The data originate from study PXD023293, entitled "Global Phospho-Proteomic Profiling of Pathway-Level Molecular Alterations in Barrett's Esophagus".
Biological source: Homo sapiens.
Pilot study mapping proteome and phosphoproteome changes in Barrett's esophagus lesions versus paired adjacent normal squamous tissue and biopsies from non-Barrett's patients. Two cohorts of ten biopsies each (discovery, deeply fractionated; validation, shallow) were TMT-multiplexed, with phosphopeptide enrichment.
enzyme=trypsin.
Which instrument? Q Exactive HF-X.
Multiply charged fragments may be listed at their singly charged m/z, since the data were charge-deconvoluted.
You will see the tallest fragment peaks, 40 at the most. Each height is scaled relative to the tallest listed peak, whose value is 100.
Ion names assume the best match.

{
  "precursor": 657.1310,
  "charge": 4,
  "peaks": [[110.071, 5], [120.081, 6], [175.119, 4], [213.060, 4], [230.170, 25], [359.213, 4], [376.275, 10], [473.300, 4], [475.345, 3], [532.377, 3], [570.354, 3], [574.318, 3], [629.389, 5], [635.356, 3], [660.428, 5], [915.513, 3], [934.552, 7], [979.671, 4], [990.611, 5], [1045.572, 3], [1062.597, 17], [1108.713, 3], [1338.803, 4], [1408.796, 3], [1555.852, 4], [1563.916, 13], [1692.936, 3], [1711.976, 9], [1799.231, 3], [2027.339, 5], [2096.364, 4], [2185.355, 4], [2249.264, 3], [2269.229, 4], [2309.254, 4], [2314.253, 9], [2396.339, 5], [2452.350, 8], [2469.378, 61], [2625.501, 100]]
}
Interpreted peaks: y1 376.275, y2 475.345, y4 979.671, y5 1108.713, y7 1338.803, y9 1563.916, y15 2249.264, b4 660.428, b7 1062.597, b7-NH3 1045.572, b9-H2O++ 635.356, parent 2625.501, Imm-F 120.081, tag ion 230.170
Peptide: [+229.1629]-FGIIMRDPQTEEFK[+229.1629]VK[+229.1629]
How sure: confident
Calculated mass: 2624.4969 Da; Error: -0.7 ppm; Cleavages seen: 8 of 15; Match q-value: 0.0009; Observed mass: 2624.495 Da